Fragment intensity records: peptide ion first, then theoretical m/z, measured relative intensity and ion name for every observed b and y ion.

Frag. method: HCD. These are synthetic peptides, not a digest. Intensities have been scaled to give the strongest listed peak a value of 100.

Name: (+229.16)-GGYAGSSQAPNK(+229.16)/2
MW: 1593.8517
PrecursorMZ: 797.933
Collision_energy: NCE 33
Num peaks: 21
287.192 7 b1
344.213 13 b2
376.276 28 y1
490.319 6 y2
507.276 20 b3
578.314 22 b4
587.371 100 y3
635.335 14 b5
658.409 37 y4
722.367 14 b6
786.467 8 y5
809.399 14 b7
873.499 13 y6
937.458 36 b8
960.531 6 y7
1008.495 65 b9
1017.553 16 y8
1088.590 16 y9
1219.590 9 b11
1251.653 4 y10
1308.675 6 y11

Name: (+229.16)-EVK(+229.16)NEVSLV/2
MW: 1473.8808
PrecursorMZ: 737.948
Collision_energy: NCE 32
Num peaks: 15
231.170 3 y2
318.202 1 y3
359.213 9 b1
458.281 5 b2
465.295 7 b4^2+
529.816 60 b5^2+
579.350 68 b6^2+
622.866 100 b7^2+
679.408 73 b8^2+
815.539 2 b3
1017.614 3 y7
1058.625 3 b5
1116.683 4 y8
1157.693 3 b6
1244.725 2 b7

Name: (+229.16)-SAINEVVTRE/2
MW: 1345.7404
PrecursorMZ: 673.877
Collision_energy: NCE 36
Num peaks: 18
148.060 4 y1
304.162 10 y2
317.202 41 b1
388.239 50 b2
405.209 12 y3
501.323 37 b3
504.278 8 y4
600.351 43 b9^2+
603.346 42 y5
615.366 34 b4
732.389 8 y6
744.409 100 b5
843.477 54 b6
846.432 23 y7
942.546 24 b7
959.516 12 y8
1030.553 16 y9
1043.593 4 b8

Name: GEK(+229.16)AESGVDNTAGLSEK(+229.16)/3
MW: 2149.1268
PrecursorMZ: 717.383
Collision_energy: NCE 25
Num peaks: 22
376.276 26 y1
494.269 4 b8^2+
505.318 30 y2
551.783 9 b9^2+
592.350 100 y3
608.804 9 b10^2+
615.366 4 b4
659.328 26 b11^2+
694.846 22 b12^2+
705.434 22 y4
723.357 17 b13^2+
744.409 13 b5
762.456 91 y5
779.899 17 b14^2+
823.415 9 b15^2+
831.441 9 b6
833.493 48 y6
888.462 4 b7
934.541 9 y7
987.531 13 b8
1102.558 9 b9
1163.611 9 y9

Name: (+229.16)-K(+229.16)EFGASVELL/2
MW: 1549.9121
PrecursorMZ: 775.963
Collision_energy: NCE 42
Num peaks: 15
132.102 5 y1
245.186 6 y2
496.302 48 b5^2+
539.818 100 b6^2+
587.428 8 b1
589.353 19 b7^2+
653.874 23 b8^2+
710.416 1 b9^2+
716.471 6 b2
863.539 2 b3
920.561 5 b4
991.598 7 b5
1078.630 8 b6
1177.698 2 b7
1306.741 2 b8

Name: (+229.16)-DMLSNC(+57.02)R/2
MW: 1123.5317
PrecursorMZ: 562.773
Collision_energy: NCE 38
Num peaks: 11
175.119 95 y1
335.150 18 y2
345.197 100 b1
449.193 9 y3
476.238 85 b2
536.225 26 y4
589.322 89 b3
649.309 24 y5
676.354 48 b4
780.349 92 y6
790.397 40 b5

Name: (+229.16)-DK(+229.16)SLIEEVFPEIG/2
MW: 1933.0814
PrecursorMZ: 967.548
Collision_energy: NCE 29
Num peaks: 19
189.123 3 y2
318.166 1 y3
345.197 4 b1
415.219 41 y4
562.287 12 y5
572.853 9 b6^2+
637.374 60 b7^2+
686.908 100 b8^2+
760.442 83 b9^2+
789.487 1 b3
808.969 4 b10^2+
873.490 28 b11^2+
902.571 2 b4
930.032 9 b12^2+
1015.655 3 b5
1144.698 3 b6
1273.740 10 b7
1372.809 15 b8
1519.877 19 b9

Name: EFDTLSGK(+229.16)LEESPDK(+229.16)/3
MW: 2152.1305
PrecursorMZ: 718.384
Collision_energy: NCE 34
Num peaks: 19
277.118 6 b2
294.681 22 y3^2+
338.197 4 y4^2+
376.276 87 y1
392.145 5 b3
491.303 15 y2
493.193 9 b4
554.298 3 b8^2+
588.355 69 y3
675.387 41 y4
702.411 14 y8^2+
730.922 45 y9^2+
774.438 100 y10^2+
804.430 31 y5
830.980 29 y11^2+
881.504 13 y12^2+
933.473 12 y6
939.017 18 y13^2+
1046.557 6 y7